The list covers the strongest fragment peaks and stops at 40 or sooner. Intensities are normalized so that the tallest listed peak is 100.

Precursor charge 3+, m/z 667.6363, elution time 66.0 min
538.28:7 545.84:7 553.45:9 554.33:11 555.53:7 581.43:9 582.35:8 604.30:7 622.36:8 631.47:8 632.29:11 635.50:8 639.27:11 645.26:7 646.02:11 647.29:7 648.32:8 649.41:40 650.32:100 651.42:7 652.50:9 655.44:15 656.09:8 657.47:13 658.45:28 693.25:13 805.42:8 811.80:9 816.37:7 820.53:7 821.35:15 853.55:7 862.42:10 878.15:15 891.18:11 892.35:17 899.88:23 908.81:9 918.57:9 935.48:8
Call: AIDDEIYASMAQDQATMK
Est. probability: 90%
Modifications: none | Calculated monoisotopic mass: 1999.8867 Da | Matched intensity: 16% | Backbone bonds with an ion: 6 of 17 | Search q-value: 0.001 | Measured neutral mass: 1999.887 Da | Order not shown by the fragments: A1-I2, D3-M10, D13-A15, M17-K18
Ions assigned: 892.35 is y8; 821.35 is y7; 693.25 is y6; 639.27 is b6-H2O; 862.42 is b16 2+; 811.80 is b15 2+; 908.81 is y16 2+

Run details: Digest: trypsin. The spectra come from LTQ Orbitrap Velos, and fragmentation was by CID. Fragment tolerance: 0.5 m/z.